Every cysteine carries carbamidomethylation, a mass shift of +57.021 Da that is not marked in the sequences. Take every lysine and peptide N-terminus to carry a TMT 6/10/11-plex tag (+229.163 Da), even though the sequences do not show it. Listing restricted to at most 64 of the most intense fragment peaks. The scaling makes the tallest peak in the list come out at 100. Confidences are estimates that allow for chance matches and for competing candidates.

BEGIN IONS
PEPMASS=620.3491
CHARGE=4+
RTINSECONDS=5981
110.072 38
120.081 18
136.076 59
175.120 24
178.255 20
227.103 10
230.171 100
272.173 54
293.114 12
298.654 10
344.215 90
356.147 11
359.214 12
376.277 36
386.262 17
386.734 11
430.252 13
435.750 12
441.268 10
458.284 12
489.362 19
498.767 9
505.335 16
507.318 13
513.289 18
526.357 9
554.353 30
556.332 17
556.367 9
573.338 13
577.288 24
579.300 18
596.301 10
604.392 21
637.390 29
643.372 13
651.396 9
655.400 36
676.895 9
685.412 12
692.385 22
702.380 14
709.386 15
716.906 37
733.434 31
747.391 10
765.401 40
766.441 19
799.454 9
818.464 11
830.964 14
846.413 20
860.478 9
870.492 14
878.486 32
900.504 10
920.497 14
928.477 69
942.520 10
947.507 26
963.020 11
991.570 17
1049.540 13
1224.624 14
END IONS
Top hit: NPLTYEVFKPEEVGLER
Est. probability: 0.99
PTMs: only the fixed ones | Calculated mass: 2477.3572 Da | Precursor mass error: +4.1 ppm | Share of listed intensity explained: 46% | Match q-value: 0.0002 | Taxon: Desulfitobacterium hafniense | Precursor neutral mass: 2477.367 Da | Order not shown by the fragments: P10-E11, V13-E16
Assignments: 175.120: y1; 573.338: y5; 702.380: y6; 928.477: y8; 643.372: y9^2; 716.906: y10^2; 766.441: y11^2; 830.964: y12^2; 963.020: y14^2; 344.215: b1; 441.268: b2; 554.353: b3; 655.400: b4; 818.464: b5; 947.507: b6; 637.390: b4-18; 526.357: a3; 356.147: int(PEE); 120.081: immonium F; 136.076: immonium Y; 230.171: cleaved tag

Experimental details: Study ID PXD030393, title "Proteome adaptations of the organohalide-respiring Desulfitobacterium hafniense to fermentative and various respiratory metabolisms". Source organism: Desulfitobacterium hafniense DCB-2. Sample conditions: strain: DCB-2; material: cells; extract: OFF-Gel peptide fraction; fraction: 02. For digestion, trypsin was used. Spectra were acquired by HCD fragmentation; the instrument was Orbitrap Fusion Lumos.